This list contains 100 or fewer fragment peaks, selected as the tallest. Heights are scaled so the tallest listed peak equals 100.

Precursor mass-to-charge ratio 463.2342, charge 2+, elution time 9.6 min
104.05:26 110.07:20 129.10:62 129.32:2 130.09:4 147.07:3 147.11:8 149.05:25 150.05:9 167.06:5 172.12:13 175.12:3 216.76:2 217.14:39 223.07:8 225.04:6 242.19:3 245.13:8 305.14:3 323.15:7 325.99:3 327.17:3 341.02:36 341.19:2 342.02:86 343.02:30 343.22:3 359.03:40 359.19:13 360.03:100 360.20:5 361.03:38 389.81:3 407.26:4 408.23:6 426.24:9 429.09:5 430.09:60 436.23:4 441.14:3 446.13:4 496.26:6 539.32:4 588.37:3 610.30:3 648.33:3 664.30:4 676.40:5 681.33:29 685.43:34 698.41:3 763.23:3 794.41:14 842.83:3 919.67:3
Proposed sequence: MLANHPDK
Assignment confidence: high, 95%
Elemental formula: C39H64N12O12S
Backbone bonds with an ion: 6 of 7
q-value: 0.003
Protein's organism: Saccharomyces cerevisiae
Neutral mass: 924.454 Da
Peptide ends: one end was not made by the enzyme
Order not shown by the fragments: P6-D7
Peak labels: 104.05 [M immonium], 110.07 [H immonium], 129.10 [y1-H2O+], 130.09 [y1-NH3+], 147.11 [y1+], 217.14 [a2+], 245.13 [b2+], 323.15 [int(ANH)], 341.19 [y3-H2O+], 359.19 [y3+], 436.23 [int(LANH)], 496.26 [y4+], 610.30 [y5+], 664.30 [y6-NH3+], 681.33 [y6+], 794.41 [y7+]

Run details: Sample from Saccharomyces cerevisiae. Sample conditions: material: mitochondria; genotype: fmp40 deletion; method: Orbitrap Exploris 480, DDA positive mode. Proteolytic enzyme: trypsin. MS/MS fragmentation: HCD.